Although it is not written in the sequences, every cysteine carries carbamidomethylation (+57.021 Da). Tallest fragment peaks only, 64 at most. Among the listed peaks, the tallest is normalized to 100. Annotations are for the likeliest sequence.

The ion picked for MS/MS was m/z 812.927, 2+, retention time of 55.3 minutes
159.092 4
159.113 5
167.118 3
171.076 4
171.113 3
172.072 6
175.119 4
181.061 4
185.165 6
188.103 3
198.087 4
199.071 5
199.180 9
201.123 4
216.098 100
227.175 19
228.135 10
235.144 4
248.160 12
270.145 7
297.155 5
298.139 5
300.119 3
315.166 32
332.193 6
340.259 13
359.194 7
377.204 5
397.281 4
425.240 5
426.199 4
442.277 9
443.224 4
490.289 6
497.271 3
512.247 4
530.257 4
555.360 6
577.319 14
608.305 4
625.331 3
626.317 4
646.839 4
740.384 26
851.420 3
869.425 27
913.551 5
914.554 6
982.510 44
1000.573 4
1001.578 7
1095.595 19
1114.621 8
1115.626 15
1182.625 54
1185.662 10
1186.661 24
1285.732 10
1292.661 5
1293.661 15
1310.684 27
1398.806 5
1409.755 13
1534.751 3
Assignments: 188.103 = a2; 198.087 = b2-H2O; 199.071 = b2-NH3; 201.123 = internal SL; 216.098 = b2; 228.135 = internal VQ; 248.160 = y2; 297.155 = b3-H2O; 298.139 = b3-NH3; 315.166 = b3; 359.194 = y3-H2O; 377.204 = y3; 426.199 = b4-NH3; 443.224 = b4; 490.289 = y4; 512.247 = b5-H2O; 530.257 = b5; 577.319 = y5; 625.331 = b6-H2O; 626.317 = b6-NH3; 646.839 = y11-H2O^2; 740.384 = y6; 851.420 = y7-H2O; 869.425 = y7; 982.510 = y8; 1095.595 = y9; 1182.625 = y10; 1293.661 = y11-NH3; 1310.684 = y11; 1409.755 = y12
Possible identities:
#1 TNVQSLLEYSLETK (prob. 0.99)
Modifications: none
Theoretical neutral mass: 1623.8356 Da
Share of listed intensity explained: 67%
Bonds covered: 11 of 13
Observed mass: 1623.839 Da
Stretches of unproven order: T1-N2, T13-K14
Apparently also in the isolation window: LILVANSTSGIIGPIR, charge 2, m/z 812.49; its peaks: 175.119 = y1; 227.175 = b2; 340.259 = b3; 442.277 = y4; 555.360 = y5; 913.551 = y9; 1000.573 = y10; 1114.621 = y11; 1185.662 = y12

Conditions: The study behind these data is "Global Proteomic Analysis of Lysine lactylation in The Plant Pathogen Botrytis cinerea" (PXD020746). Mycelia grown in YEPD, lysed in urea buffer, TCA/acetone precipitated, trypsin digested, high-pH reverse-phase fractionated, anti-lactyllysine immunoaffinity enriched; nanoLC C18 reversed-phase, Q Exactive Orbitrap data-dependent MS/MS. Conditions of this sample: organism: Botrytis cinerea; strain: B05.10; material: mycelium; genotype: wild type; medium: YEPD; extract: anti-lactyllysine enriched tryptic peptides. Enzyme: trypsin. Instrument and fragmentation method: Q Exactive HF, HCD.